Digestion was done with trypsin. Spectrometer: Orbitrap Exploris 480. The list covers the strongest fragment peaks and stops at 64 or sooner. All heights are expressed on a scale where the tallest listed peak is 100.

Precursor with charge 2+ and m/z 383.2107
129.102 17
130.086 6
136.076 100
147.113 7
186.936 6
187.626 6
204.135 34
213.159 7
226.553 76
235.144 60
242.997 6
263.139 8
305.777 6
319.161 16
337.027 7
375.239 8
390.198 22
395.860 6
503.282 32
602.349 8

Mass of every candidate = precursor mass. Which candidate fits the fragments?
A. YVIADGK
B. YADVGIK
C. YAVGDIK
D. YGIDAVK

The answer is A. Matched b and y ions stand at 7 for A, 2 for B, 2 for C and 2 for D.

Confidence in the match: 99%
Peaks accounted for: y1 = 147.113; y2 = 204.135; y3 = 319.161; y4 = 390.198; y5 = 503.282; y6 = 602.349; b2 = 263.139; y1-H2O = 129.102; y1-NH3 = 130.086; a2 = 235.144; internal VI = 213.159; imm Y = 136.076